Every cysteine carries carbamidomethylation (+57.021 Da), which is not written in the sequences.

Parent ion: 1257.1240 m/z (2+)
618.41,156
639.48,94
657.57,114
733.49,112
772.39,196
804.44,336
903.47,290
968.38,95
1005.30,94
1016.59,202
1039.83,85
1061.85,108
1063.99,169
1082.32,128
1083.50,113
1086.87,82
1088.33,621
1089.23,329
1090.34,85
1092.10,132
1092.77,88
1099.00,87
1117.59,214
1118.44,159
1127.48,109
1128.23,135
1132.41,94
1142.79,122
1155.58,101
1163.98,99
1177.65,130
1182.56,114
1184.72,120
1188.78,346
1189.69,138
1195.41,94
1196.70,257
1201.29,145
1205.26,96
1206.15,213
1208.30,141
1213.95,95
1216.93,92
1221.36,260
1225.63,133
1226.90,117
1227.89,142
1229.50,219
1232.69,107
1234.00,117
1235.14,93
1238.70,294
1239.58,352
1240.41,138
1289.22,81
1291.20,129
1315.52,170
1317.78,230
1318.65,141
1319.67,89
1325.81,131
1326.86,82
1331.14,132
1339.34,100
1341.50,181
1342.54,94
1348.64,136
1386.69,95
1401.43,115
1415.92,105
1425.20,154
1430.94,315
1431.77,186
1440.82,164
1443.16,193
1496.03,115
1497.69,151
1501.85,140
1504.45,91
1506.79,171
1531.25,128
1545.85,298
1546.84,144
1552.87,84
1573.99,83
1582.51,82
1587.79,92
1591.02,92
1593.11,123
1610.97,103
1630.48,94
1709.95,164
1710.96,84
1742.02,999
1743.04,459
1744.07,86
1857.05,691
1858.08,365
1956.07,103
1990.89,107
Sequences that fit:
#1 CVAGLGVDPVDLEATLVADAEEAAK - 99%
Molecular formula: C107H177N27O40S
From protein: PRP1 splicing factor N-terminal domain-containing protein (CHLRE_14g633650v5, A0A2K3CYX5)
Residues: 528-552
Observed mass: 2512.233 Da
Fragment ions: 618.41: y_6, 639.48: b_7-18, 657.57: b_7, 733.49: y_7, 772.39: b_8, 804.44: y_8, 903.47: y_9, 1016.59: y_10, 1092.10: y_22^2, 1117.59: y_11, 1118.44: y_11 M+1, 1188.78: y_12, 1189.69: y_12 M+1, 1196.70: b_12, 1317.78: y_13, 1318.65: y_13 M+1, 1325.81: b_13, 1326.86: b_13 M+1, 1430.94: y_14, 1431.77: y_14 M+1, 1545.85: y_15, 1546.84: y_15 M+1, 1610.97: b_16, 1709.95: b_17, 1710.96: b_17 M+1, 1742.02: y_17, 1743.04: y_17 M+1, 1857.05: y_18, 1858.08: y_18 M+1, 1956.07: y_19

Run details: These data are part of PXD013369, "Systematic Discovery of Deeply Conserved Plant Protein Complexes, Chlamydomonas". The sample was sourced from Chlamydomonas reinhardtii. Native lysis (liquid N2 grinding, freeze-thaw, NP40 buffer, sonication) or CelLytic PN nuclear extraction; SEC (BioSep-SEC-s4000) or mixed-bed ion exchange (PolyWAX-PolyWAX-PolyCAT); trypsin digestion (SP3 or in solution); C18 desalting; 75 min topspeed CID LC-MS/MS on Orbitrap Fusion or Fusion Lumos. Recorded for this sample: run type: fraction series; strain: UTEX 2337 (cell wall-less); material: whole cells; extract: nuclear extract (CelLytic PN kit); method: size exclusion fractionation (BioSep-SEC-s4000), Orbitrap Fusion; fraction: 27. Enzyme used for proteolysis: trypsin. The fragment scans are low resolution (about ±0.5 m/z).